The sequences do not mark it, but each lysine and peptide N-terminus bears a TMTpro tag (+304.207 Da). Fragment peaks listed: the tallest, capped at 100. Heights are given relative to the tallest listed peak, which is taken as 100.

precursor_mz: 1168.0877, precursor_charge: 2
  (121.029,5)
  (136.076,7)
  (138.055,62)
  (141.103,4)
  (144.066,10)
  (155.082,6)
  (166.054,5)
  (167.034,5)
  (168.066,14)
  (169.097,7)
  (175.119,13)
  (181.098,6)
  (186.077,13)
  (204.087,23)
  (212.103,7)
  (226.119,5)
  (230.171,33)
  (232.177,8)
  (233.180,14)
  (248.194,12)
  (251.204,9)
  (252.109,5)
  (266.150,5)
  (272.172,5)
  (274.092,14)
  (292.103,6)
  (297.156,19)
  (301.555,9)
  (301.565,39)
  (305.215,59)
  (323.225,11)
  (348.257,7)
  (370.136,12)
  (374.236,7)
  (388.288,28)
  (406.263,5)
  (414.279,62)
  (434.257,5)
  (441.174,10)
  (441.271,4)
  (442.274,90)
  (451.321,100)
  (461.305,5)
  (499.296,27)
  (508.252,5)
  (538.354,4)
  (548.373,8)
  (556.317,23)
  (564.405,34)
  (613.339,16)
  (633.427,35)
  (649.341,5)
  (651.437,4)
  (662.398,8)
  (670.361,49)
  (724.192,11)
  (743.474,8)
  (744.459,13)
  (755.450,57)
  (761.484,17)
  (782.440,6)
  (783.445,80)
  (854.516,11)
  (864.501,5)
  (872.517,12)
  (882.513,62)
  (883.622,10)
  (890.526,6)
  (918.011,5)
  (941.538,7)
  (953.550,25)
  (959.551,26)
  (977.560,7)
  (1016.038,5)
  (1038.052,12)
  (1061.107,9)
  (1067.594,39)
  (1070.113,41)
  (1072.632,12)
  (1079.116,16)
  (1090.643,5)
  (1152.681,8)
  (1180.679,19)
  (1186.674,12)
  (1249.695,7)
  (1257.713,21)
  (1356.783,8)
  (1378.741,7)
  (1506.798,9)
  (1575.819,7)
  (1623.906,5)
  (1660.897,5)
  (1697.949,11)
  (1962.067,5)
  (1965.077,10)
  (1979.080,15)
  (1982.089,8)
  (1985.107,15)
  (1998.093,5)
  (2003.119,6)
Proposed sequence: HGGGGIVANLS(+79.97)EQS(+79.97)LK [99%]
Modifications: phosphorylation on S11 and phosphorylation on S14; Formula: C82[13C]14H163N23[15N]4O35P2; Theoretical neutral mass: 2334.1631 Da; Matched intensity: 50%; Backbone bonds with an ion: 12 of 15; Protein match: Protein phosphatase 1 regulatory subunit 7 (Ppp1r7, Q3UM45); Neutral mass: 2334.161 Da
Identified fragments: whole tag (305.215) | a(1) (414.279) | b(1) (442.274) | y(1) (451.321) | b(2) (499.296) | b(3) (556.317) | y(2) (564.405) | b(4) (613.339) | y(3)-H3PO4 (633.427) | b(5) (670.361) | a(6) (755.450) | y(4)-H3PO4 (761.484) | b(6) (783.445) | a(7) (854.516) | b(7)-H2O (864.501) | b(7) (882.513) | y(5)-H3PO4 (890.526) | b(8) (953.550) | b(9) (1067.594) | a(10) (1152.681) | b(10) (1180.679) | b(11)-H3PO4 (1249.695) | b(12)-H3PO4 (1378.741) | b(13)-H3PO4 (1506.798)

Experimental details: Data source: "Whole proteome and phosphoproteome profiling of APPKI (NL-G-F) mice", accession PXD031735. The specimen is from Mus musculus. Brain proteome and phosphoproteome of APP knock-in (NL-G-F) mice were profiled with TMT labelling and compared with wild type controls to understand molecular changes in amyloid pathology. Recorded for this sample: material: brain. Proteins were proteolysed with trypsin. MS instrument: Q Exactive HF | fragmentation: HCD.